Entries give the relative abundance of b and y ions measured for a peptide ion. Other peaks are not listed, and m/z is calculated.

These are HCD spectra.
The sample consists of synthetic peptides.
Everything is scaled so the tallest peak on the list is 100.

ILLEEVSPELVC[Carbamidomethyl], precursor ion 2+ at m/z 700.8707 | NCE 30
179.05,100 "y1+"
227.18,8 "b2+"
278.12,32 "y2+"
469.30,5 "b4+"
598.34,6 "b5+"
617.30,7 "y5+"
697.41,10 "b6+"
704.33,5 "y6+"
784.45,7 "b7+"
1010.54,17 "b9+"
1123.62,10 "b10+"

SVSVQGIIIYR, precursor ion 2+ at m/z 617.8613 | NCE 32
175.12,10 "y1+"
187.11,59 "b2+"
274.14,29 "b3+"
338.18,16 "y2+"
373.21,3 "b4+"
431.76,5 "y7++"
451.27,22 "y3+"
558.29,1 "b6+"
564.35,36 "y4+"
677.43,13 "y5+"
734.46,100 "y6+"
862.51,97 "y7+"
961.58,19 "y8+"
1048.61,66 "y9+"

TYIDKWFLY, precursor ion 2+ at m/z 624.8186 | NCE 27
182.08,71 "y1+"
265.12,100 "b2+"
295.17,30 "y2+"
378.20,8 "b3+"
442.23,2 "y3+"
477.74,4 "b7++"
492.76,4 "y7++"
493.23,5 "b4+"
534.28,3 "b8++"
574.29,1 "y8++"
621.32,4 "b5+"
628.31,4 "y4+"
756.41,7 "y5+"
807.40,12 "b6+"
871.43,32 "y6+"
954.47,37 "b7+"
984.52,69 "y7+"
1067.56,21 "b8+"
1147.58,2 "y8+"

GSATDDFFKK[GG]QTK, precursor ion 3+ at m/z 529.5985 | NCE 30
145.06,17 "b2+"
147.11,4 "y1+"
248.16,5 "y2+"
317.15,1 "b4+"
373.73,2 "y5++"
376.22,3 "y3+"
447.26,3 "y6++"
520.80,13 "y7++"
578.31,20 "y8++"
618.36,9 "y4+"
635.82,41 "y9++"
686.35,100 "y10++"
721.87,98 "y11++"
746.45,9 "y5+"
765.38,1 "y12++"
893.52,7 "y6+"
1040.59,2 "y7+"
1155.62,1 "y8+"
1270.64,1 "y9+"

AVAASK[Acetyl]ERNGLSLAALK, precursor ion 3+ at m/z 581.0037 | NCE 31
147.11,4 "y1+"
171.11,17 "b2+"
242.15,6 "b3+"
260.20,5 "y2+"
331.23,3 "y3+"
402.27,2 "y4+"
521.82,1 "y10++"
586.34,3 "y11++"
602.39,3 "y6+"
671.40,5 "y12++"
714.91,27 "y13++"
741.41,1 "b15++"
750.43,29 "y14++"
785.95,100 "y15++"
835.48,1 "y16++"
969.51,1 "b9+"

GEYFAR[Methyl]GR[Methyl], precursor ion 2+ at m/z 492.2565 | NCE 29
187.07,22 "b2+"
189.13,15 "y1+"
244.16,1 "y4++"
246.16,12 "y2+"
317.69,4 "y5++"
350.13,19 "b3+"
399.22,100 "y6++"
463.75,4 "y7++"
487.31,2 "y4+"
497.20,1 "b4+"
634.38,4 "y5+"
738.36,5 "b6+"
795.38,8 "b7+"
797.44,2 "y6+"

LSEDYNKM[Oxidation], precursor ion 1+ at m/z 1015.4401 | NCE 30
201.12,13 "b2+"
294.15,100 "y2+"
408.19,68 "y3+"
445.19,33 "b4+"
571.25,36 "y4+"
608.26,39 "b5+"
722.30,26 "b6+"
815.32,15 "y6+"
850.39,20 "b7+"
902.36,11 "y7+"